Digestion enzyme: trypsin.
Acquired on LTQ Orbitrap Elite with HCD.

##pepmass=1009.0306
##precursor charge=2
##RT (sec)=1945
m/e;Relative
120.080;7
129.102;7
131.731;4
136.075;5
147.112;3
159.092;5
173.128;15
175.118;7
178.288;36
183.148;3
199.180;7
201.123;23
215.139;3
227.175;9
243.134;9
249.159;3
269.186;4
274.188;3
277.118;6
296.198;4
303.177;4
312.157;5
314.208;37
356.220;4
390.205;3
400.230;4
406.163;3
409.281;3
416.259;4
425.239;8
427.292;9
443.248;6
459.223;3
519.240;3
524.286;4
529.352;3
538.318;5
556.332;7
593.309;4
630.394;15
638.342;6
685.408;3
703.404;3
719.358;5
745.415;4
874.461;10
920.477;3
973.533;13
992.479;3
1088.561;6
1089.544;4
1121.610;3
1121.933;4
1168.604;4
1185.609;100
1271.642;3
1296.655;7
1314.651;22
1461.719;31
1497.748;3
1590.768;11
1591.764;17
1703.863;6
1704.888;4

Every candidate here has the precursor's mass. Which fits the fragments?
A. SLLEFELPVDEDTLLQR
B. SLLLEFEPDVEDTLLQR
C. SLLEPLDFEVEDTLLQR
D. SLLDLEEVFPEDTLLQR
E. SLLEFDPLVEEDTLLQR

B

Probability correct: 99%
Explained peaks: {"Imm-F": 120.08, "a2": 173.13, "y1": 175.12, "internal LL-CO": 199.18, "b2": 201.12, "internal TL": 215.14, "internal LL": 227.18, "internal LE": 243.13, "internal EF": 277.12, "b3-H2O": 296.20, "y2": 303.18, "internal PDV": 312.16, "b3": 314.21, "internal LLE": 356.22, "internal EFE": 406.16, "b4-H2O": 409.28, "y3": 416.26, "b4": 427.29, "internal DTLL": 443.25, "y4": 529.35, "b5-H2O": 538.32, "b5": 556.33, "y10++": 593.31, "y5": 630.39, "b6": 703.40, "y6": 745.42, "y7": 874.46, "y8": 973.53, "y9": 1088.56, "y10": 1185.61, "y11-H2O": 1296.66, "y11": 1314.65, "y12": 1461.72, "y13": 1590.77, "y13 isotope": 1591.76, "y14": 1703.86}